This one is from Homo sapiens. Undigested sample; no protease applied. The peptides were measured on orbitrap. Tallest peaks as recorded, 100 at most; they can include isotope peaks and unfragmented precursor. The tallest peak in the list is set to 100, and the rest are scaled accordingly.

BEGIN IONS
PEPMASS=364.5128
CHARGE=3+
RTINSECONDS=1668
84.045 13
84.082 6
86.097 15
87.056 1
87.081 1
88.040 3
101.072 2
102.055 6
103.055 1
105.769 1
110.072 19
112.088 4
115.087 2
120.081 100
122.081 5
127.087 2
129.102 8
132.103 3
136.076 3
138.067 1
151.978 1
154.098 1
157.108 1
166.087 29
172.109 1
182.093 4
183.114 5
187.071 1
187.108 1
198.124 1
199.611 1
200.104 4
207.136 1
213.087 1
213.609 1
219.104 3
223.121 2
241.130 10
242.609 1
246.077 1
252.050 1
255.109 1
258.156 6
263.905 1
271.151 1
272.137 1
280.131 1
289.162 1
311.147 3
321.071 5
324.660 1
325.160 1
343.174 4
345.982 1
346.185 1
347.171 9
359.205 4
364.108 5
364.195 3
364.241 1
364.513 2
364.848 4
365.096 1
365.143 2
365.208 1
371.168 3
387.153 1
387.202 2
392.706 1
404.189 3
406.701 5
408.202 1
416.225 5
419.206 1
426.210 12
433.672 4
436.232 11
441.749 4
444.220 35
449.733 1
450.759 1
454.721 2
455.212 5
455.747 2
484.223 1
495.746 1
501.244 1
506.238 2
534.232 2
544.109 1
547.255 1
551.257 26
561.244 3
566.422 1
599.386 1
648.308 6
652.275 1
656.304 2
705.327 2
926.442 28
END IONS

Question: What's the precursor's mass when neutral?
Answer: Applying (m/z − 1.00728) × 3 yields 1090.517 Da.

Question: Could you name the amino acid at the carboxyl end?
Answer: F = phenylalanine.

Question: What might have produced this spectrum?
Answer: {"TREGPDRNF": "99%"}

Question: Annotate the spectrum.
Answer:
166.087	y1
280.131	y2
436.232	y3
551.257	y4
648.308	y5
324.660	y5++
705.327	y6
495.746	y8++
258.156	b2
387.202	b3
444.220	b4
656.304	b6
406.701	b7++
926.442	b8
419.206	y3-NH3
534.232	y4-NH3
241.130	b2-NH3
426.210	b4-H2O
213.609	b4-H2O++
454.721	b8-H2O++
455.212	b8-NH3++
359.205	a3
416.225	a4
364.513	precursor+++
187.071	internal-EG
213.087	internal-PD
271.151	internal-RN
272.137	internal-DR
325.160	internal-REG-H2O
343.174	internal-REG
84.045	imm E-H2O
87.056	imm N
88.040	imm D
102.055	imm E
112.088	imm R-NH3
120.081	imm F

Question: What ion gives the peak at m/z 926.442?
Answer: The peak at m/z 926.442 comes from b8, that is, the first 8 residues (TREGPDRN), charge 1+.

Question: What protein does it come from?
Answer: OTU domain-containing protein 1 (OTUD1, Q5VV17), residues 185 to 193.

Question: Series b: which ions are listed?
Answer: b2, b3, b4, b6, b7 and b8.

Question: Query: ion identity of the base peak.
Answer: Assignment for m/z 120.081: imm F, i.e. the immonium ion of phenylalanine.